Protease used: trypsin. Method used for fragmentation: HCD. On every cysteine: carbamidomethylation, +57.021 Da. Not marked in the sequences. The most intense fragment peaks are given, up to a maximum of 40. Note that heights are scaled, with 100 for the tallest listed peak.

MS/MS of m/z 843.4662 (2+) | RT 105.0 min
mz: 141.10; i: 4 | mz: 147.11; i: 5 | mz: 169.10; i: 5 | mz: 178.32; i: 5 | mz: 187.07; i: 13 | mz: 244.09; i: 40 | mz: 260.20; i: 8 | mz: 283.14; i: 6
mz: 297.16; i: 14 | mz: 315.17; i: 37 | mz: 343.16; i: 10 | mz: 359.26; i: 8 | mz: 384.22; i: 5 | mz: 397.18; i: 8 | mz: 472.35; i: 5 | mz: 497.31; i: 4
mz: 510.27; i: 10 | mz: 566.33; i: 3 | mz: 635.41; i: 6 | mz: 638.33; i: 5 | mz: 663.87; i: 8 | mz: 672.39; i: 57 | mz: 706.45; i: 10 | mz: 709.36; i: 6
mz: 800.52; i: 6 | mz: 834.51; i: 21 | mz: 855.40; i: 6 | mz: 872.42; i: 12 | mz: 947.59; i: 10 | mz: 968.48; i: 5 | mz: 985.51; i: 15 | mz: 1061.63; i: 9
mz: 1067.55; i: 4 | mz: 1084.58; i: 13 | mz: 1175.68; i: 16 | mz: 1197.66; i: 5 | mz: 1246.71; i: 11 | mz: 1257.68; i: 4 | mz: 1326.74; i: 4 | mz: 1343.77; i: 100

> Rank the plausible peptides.
#1 GEGVPANNIQAYIVLK, 0.99

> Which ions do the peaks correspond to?
147.11: y1; 260.20: y2; 359.26: y3; 472.35: y4; 635.41: y5; 706.45: y6; 834.51: y7; 947.59: y8; 1061.63: y9; 1175.68: y10; 1246.71: y11; 1343.77: y12; 672.39: y12^2+; 187.07: b2; 244.09: b3; 343.16: b4; 1326.74: y12-17; 663.87: y12-17^2+; 315.17: a4; 141.10: int. PA-28; 169.10: int. PA; 283.14: int. PAN; 397.18: int. PANN; 510.27: int. PANNI; 638.33: int. PANNIQ